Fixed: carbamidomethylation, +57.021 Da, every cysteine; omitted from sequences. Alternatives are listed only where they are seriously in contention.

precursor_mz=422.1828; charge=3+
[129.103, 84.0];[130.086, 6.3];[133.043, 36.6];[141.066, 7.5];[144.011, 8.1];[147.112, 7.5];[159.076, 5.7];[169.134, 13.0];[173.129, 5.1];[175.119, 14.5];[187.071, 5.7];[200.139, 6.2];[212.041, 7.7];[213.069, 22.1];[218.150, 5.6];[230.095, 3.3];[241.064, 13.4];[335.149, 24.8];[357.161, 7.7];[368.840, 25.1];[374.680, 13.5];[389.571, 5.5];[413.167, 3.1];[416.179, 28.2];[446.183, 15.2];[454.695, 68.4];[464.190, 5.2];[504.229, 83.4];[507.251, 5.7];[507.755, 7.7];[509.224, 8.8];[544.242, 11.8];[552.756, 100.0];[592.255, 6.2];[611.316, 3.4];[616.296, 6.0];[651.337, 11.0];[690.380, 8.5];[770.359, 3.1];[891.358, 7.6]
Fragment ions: 175.119: y1, 335.149: y2, 464.190: y3, 592.255: y4, 374.680: y5 2+, 454.695: y6 2+, 504.229: y7 2+, 552.756: y8 2+, 368.840: y8 3+, 357.161: b3, 446.183: y3-H2O, 891.358: y6-NH3, 544.242: y8-NH3 2+, 133.043: a1, 230.095: a2, 416.179: precursor-H2O 3+, 770.359: internal-PVCRQE
Possible peptides:
  CPVCRQECR - 0.99
Formula: C47H81N19O16S3
Calculated monoisotopic mass: 1263.5271 Da
Precursor mass error: -0.4 ppm
Share of listed intensity explained: 64%
Bonds covered: 8 of 8
Taxon: Mus musculus
Stretches of unproven order: none

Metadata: Sampled organism(s): Mus musculus. The study asks which proteins interact with the endonuclease DICER in male germ cells, as part of work on DICER's role in processing pericentric major satellite repeat transcripts during spermatogenesis. DICER was immunoprecipitated from juvenile mouse testis lysate in two replicates and compared with a rabbit IgG control immunoprecipitation. Experimental condition: material: testis lysate; time: 17-18 days postpartum; treatment: anti-DICER immunoprecipitation; extract: immunoprecipitate, on-bead trypsin digest. The peptides result from digestion with trypsin. These are HCD spectra acquired on Q Exactive HF-X.